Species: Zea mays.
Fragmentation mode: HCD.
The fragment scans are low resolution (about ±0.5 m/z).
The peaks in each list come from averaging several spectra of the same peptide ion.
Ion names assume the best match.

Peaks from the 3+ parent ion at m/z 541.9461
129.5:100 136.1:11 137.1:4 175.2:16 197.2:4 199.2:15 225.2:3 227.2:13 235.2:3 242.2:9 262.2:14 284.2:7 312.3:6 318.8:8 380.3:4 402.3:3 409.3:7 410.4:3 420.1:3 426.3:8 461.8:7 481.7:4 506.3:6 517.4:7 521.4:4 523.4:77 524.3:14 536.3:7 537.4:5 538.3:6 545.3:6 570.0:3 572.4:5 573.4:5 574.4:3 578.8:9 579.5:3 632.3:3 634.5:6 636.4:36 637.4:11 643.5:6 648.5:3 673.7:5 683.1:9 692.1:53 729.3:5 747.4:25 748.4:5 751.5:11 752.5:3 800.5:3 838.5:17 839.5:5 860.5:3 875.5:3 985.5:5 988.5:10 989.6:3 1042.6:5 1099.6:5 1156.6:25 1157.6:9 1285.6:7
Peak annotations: 523.4 is y4, 692.1 is y13++, 636.4 is y5, 1156.6 is y11, 838.5 is y7, 175.2 is y1, 262.2 is y4++, 524.3 is y4 isotope, 637.4 is y5 isotope, 751.5 is y6, 988.5 is b10, 242.2 is b2, 683.1 is y13-H2O++, 1157.6 is y11 isotope, 578.8 is y11++, 426.3 is y3, 318.8 is y5++, 1285.6 is y12, 409.3 is y3-NH3, 312.3 is y2, 506.3 is y4-NH3, 643.5 is y12++, 1099.6 is y10, 985.5 is y8, 839.5 is y7 isotope, 1042.6 is y9, 989.6 is b10 isotope, 752.5 is y6 isotope, 225.2 is b2-NH3
ID: LKPEGGGFSDLPNHR
Reliability: very high, 99%
Chemical formula: C71H110N22O22 | Matched intensity: 57% | Bonds covered: 13 of 14 | Residues whose order the peaks leave open: L1-K2